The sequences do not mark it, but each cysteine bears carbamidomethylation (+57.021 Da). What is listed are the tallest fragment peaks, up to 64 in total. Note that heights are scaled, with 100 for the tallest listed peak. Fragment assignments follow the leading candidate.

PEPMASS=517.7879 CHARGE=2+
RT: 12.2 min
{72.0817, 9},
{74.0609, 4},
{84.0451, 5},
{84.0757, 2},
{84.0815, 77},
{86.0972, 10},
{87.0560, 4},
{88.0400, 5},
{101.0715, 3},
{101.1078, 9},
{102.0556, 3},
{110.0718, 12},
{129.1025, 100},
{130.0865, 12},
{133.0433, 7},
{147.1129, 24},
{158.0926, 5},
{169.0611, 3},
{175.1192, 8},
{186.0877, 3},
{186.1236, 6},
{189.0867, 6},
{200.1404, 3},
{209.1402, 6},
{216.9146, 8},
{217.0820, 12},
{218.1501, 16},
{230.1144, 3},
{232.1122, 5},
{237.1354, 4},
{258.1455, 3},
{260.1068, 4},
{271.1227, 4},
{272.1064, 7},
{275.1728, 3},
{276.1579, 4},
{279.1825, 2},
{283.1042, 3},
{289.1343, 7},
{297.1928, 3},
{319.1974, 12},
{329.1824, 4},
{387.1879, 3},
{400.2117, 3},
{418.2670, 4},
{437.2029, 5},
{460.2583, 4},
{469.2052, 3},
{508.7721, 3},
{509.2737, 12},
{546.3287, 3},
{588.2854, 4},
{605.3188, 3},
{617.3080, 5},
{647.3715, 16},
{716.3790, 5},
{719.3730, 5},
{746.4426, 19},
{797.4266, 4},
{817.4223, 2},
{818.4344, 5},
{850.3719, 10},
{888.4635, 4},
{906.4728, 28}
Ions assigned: y1 +K 147.1129, y2 +A 218.1501, y3 +T 319.1974, y4 +V 418.2670, y5 +Q 546.3287, y6 +T 647.3715, y7 +V 746.4426, y8 +C 906.4728, b2 +KC 289.1343, b5 +VTQ 617.3080, b6 +V 716.3790, b7 +T 817.4223, b8 +A 888.4635, y1-H2O 129.1025, y1-NH3 130.0865, y2-H2O 200.1404, b2-H2O 271.1227, b2-NH3 272.1064, b7-H2O++ 400.2117, a1 101.1078, precursor-NH3++ 509.2737, internal VTQ 329.1824, immonium V 72.0817, immonium T 74.0609, immonium Q-NH3 84.0451, immonium K-NH3 84.0815, immonium Q 101.0715, immonium C(cam) 133.0433
ID: KCVTQVTAK
Reliability: 0.99
Mods: only the fixed ones | Precursor mass error: +2.2 ppm | Share of listed intensity explained: 70% | Backbone bonds with an ion: 8 of 8 | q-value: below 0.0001 | Observed mass: 1033.561 Da | Residues the ladder does not order: none

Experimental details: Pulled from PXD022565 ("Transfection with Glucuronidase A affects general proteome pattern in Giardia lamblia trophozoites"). organism=Giardia duodenalis assemblage B. Conditions of this sample: strain: WBC6; material: trophozoites; genotype: wild type (untransfected); medium: modified TYI-S-33. Digestion of the proteins employed trypsin. Instrument used: Q Exactive HF. Fragmentation used: HCD.